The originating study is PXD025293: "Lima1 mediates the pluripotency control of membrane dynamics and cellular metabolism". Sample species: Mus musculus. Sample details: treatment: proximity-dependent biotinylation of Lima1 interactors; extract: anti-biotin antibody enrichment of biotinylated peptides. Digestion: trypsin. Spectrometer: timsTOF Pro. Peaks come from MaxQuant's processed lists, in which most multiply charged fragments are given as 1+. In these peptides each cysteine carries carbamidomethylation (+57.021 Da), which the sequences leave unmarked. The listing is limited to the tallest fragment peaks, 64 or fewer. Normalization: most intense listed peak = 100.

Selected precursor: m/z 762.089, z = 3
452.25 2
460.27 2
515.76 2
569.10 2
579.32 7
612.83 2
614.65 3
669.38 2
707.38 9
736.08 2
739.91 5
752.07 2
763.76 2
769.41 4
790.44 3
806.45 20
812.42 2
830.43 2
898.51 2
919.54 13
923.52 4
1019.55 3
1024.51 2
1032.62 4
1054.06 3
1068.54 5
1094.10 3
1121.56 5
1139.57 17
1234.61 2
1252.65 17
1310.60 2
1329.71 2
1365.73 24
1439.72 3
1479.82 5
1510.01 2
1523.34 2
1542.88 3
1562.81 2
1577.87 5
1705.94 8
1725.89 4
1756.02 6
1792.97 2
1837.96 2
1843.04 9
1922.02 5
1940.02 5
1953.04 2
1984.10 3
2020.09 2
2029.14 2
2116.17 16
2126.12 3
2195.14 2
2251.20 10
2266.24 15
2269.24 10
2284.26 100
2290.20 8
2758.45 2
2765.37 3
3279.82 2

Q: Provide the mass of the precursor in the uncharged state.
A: M = (m/z − 1.00728) × 3 = 2283.245 Da.

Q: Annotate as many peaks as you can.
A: 579.32 (y4), 707.38 (y5 +Q), 806.45 (y6 +V), 919.54 (y7 +I), 460.27 (y7^2+), 1032.62 (y8 +L), 1756.02 (y15), 1843.04 (y16 +S), 2029.14 (y18 +SV), 2116.17 (y19 +S), 1094.10 (y20^2+ +A), 830.43 (b9), 1068.54 (b11 +HT), 1139.57 (b12 +A), 1252.65 (b13 +I), 1365.73 (b14 +L), 739.91 (b15^2+ +I), 1577.87 (b16 +V), 1705.94 (b17 +Q), 812.42 (b9-H2O), 1121.56 (b12-H2O), 2284.26 (p)

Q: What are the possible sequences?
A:
1. PASSVSTLSHTAILIVQYLQR - 99%